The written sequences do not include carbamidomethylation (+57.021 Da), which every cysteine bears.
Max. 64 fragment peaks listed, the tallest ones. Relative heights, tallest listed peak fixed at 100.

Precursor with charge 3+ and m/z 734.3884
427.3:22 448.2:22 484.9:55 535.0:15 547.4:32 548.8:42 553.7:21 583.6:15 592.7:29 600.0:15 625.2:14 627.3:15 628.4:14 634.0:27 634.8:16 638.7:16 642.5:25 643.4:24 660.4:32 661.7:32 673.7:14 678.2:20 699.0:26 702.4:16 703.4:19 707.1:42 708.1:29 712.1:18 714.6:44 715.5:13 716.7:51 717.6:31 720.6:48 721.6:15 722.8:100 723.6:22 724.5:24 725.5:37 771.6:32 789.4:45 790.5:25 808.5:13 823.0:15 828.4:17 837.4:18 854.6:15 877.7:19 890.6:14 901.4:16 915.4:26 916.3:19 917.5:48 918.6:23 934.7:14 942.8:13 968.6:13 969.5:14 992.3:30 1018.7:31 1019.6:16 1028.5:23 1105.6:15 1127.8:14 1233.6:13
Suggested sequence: AFDHRLIDQSTQEIVETAK (almost certain)
Molecular formula: C95H153N27O33; Theoretical neutral mass: 2200.1124 Da; Precursor mass error: +14.1 ppm; Intensity explained: 40%; Backbone bonds with an ion: 12 of 18; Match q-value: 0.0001; Order not fixed by the main ion series: A1-F2, H4-R5, E16-K19
Peak labels: 427.3: b7^2, 448.2: y4, 484.9: b8^2, 547.4: y5, 548.8: b9^2, 592.7: b10^2, 627.3: b5, 634.0: b11-18^2, 660.4: y6, 707.1: b12^2, 771.6: b13^2, 789.4: y7, 790.5: y7 isotope, 877.7: b15^2, 917.5: y8, 918.6: y8 isotope, 934.7: y16^2, 968.6: b8, 992.3: y17^2, 1018.7: y9, 1019.6: y9 isotope, 1105.6: y10, 1233.6: y11

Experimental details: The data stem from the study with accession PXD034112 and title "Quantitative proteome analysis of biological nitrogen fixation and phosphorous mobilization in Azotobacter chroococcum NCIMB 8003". Cells washed in phosphate buffer, sonicated, proteins precipitated with 2D Clean-Up kit, resuspended in urea buffer; label-free LC-MS/MS on Orbitrap Fusion. Experimental condition: organism: Azotobacter chroococcum; strain: NCIMB 8003; material: cells. The protease used was trypsin. Mass spectrometer: Orbitrap Fusion. Fragmentation method: CID. The fragment scans are low resolution (about ±0.5 m/z).